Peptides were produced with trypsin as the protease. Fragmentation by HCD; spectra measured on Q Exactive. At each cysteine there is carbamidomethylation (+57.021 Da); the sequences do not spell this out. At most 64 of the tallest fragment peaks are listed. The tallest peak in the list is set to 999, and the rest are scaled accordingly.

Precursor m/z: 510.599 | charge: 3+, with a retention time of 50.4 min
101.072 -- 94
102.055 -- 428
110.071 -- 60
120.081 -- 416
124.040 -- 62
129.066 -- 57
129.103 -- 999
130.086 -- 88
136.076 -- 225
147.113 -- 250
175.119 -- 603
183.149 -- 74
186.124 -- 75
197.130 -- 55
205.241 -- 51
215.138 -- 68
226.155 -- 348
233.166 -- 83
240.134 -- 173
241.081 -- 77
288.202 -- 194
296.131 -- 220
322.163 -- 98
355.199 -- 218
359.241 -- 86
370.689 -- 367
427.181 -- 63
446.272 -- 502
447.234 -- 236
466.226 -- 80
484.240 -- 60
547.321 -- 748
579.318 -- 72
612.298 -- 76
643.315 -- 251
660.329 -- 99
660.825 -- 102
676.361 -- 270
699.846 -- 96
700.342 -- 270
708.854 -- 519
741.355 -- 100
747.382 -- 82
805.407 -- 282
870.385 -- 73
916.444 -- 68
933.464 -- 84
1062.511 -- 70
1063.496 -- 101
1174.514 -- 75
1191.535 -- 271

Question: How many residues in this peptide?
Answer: It contains 13 residues.

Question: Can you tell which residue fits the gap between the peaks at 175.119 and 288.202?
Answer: The separation is 113.083, consistent with leucine or isoleucine (L/I) at residue mass 113.084.

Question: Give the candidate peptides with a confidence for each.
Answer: IPKEEQEETSAIR
Reliability: near certain

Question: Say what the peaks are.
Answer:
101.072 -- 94 [immonium Q]
102.055 -- 428 [immonium E]
110.071 -- 60 [unknown]
120.081 -- 416 [unknown]
124.040 -- 62 [unknown]
129.066 -- 57 [unknown]
129.103 -- 999 [unknown]
130.086 -- 88 [unknown]
136.076 -- 225 [unknown]
147.113 -- 250 [unknown]
175.119 -- 603 [y1+]
183.149 -- 74 [a2+]
186.124 -- 75 [unknown]
197.130 -- 55 [unknown]
205.241 -- 51 [unknown]
215.138 -- 68 [unknown]
226.155 -- 348 [int. PK]
233.166 -- 83 [unknown]
240.134 -- 173 [unknown]
241.081 -- 77 [unknown]
288.202 -- 194 [y2+]
296.131 -- 220 [unknown]
322.163 -- 98 [unknown]
355.199 -- 218 [int. PKE]
359.241 -- 86 [y3+]
370.689 -- 367 [unknown]
427.181 -- 63 [unknown]
446.272 -- 502 [y4+]
447.234 -- 236 [unknown]
466.226 -- 80 [unknown]
484.240 -- 60 [int. PKEE]
547.321 -- 748 [y5+]
579.318 -- 72 [b5-H2O+]
612.298 -- 76 [int. PKEEQ]
643.315 -- 251 [unknown]
660.329 -- 99 [y11++]
660.825 -- 102 [y11++ isotope]
676.361 -- 270 [y6+]
699.846 -- 96 [y12-H2O++]
700.342 -- 270 [y12-NH3++]
708.854 -- 519 [y12++]
741.355 -- 100 [unknown]
747.382 -- 82 [unknown]
805.407 -- 282 [y7+]
870.385 -- 73 [unknown]
916.444 -- 68 [y8-NH3+]
933.464 -- 84 [y8+]
1062.511 -- 70 [y9+]
1063.496 -- 101 [unknown]
1174.514 -- 75 [y10-NH3+]
1191.535 -- 271 [y10+]